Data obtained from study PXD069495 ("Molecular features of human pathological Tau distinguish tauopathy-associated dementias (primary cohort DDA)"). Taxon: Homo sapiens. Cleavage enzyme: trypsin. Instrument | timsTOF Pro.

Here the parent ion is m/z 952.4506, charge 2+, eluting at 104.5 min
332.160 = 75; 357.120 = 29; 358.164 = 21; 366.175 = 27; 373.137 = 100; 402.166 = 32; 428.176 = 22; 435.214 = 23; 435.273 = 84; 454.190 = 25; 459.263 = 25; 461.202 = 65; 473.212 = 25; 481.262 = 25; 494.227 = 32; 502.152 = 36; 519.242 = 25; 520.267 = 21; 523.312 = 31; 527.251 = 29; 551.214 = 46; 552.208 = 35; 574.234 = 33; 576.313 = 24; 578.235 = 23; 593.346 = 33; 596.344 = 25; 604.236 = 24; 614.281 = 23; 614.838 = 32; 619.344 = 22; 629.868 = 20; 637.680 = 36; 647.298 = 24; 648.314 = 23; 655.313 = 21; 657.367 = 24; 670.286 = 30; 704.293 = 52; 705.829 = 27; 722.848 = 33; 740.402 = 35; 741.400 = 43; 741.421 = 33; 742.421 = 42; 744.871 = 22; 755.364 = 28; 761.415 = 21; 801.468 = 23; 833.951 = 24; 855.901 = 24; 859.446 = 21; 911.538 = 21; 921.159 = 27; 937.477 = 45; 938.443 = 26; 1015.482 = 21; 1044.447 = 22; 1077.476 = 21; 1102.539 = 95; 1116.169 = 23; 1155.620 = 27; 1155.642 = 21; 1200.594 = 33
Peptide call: [+27.9949]-FGVEQDVDM[+15.9949]VFASFIR [possible, 40%]
Precursor neutral mass: 1902.887 Da
Annotated peaks: y3 +FIR 435.273, y5 +AS 593.346, y6 +F 740.402, y10 1200.594, b3 +[+27.9949]-FGV 332.160, b4 +E 461.202, b6 +QD 704.293, y5-17 576.313, y15-18^2+ 855.901, EQD internal 373.137